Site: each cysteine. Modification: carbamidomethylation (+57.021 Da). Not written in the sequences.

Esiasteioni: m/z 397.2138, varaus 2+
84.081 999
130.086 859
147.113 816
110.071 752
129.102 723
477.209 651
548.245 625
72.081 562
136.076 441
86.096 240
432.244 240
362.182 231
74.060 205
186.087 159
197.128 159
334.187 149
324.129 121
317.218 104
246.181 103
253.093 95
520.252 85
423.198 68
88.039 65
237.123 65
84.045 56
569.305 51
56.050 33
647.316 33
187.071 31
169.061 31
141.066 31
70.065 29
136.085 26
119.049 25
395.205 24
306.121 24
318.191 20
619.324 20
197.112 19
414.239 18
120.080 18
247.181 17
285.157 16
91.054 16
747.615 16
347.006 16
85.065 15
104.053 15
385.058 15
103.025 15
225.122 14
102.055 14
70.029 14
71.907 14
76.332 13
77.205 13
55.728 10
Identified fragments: 72.081: imm V | 84.045: a1 | 84.081: imm K-NH3 | 86.096: imm L/I | 88.039: imm D | 110.071: imm H | 129.102: y1-H2O | 130.086: y1-NH3 | 147.113: y1 | 187.071: internal DA | 197.128: a2 | 225.122: b2 | 246.181: y2 | 253.093: internal HD | 285.157: y5 2+ | 317.218: y3 | 324.129: internal HDA | 334.187: a3 | 362.182: b3 | 414.239: y4-H2O | 423.198: internal HDAV | 432.244: y4 | 477.209: b4 | 520.252: a5 | 548.245: b5 | 569.305: y5 | 619.324: a6 | 647.316: b6
Peptide: (pyro)-QLHDAVK
How sure: 0.99
Modified residues: cyclisation to pyroglutamate on the N-terminus
Precursor mass error: +0.1 ppm
Intensity explained: 85%
Backbone bonds with an ion: 5 of 6
Protein's organism: Helicobacter pylori
Stretches of unproven order: Q1-L2

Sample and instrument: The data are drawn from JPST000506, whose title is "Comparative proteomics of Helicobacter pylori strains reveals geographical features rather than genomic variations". Recorded for this sample: organism: Helicobacter pylori. Digested with trypsin.